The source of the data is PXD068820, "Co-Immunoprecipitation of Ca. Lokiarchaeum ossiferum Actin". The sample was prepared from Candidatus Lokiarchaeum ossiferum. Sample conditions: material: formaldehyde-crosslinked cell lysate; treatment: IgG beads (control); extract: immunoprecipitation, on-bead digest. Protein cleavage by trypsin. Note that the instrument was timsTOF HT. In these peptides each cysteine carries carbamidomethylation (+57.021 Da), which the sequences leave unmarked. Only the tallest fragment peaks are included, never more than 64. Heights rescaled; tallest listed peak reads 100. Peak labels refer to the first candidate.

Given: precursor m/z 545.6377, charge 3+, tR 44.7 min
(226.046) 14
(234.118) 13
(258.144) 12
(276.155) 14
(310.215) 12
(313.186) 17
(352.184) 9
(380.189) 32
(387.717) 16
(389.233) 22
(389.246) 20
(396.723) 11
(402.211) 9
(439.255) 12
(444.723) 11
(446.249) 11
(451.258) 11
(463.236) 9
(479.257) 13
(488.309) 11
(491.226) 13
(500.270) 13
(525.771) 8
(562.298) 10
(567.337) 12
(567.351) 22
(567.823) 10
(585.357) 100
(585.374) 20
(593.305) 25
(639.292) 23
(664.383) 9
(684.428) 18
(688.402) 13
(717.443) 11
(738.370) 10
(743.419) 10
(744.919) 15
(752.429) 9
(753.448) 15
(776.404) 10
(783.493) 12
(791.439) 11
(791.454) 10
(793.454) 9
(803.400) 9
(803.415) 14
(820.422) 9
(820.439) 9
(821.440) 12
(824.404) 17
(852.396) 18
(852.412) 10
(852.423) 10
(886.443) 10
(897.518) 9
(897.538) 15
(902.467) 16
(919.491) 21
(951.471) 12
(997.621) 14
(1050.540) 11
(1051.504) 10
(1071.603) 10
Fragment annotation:
mz,ion
276.155,y2 +EK
389.246,y3 +I
488.309,y4 +V
585.357,y5 +P
684.428,y6 +V
783.493,y7 +V
897.538,y8 +N
567.337,y10(2+) +HV
688.402,y12(2+) +EL
752.429,y13(2+) +Q
639.292,b5
738.370,b6 +V
852.396,b7 +N
951.471,b8 +V
1050.540,b9 +V
525.771,b9(2+)
258.144,y2-18
567.351,y5-18
743.419,y13-18(2+)
824.404,a7
313.186,VNV internal
439.255,PVIE internal
Putative peptide: MQELHVNVVPVIEK
Reliability: confident
Modifications: none
Elemental formula: C73H123N19O21S
Matched intensity: 42%
Cleavages seen: 11 of 13
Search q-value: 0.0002
Source protein: CBS domain-containing protein (NEF87_001692, A0ABY6HPI2)
Location: 101-114
Protein's organism: Candidatus Lokiarchaeum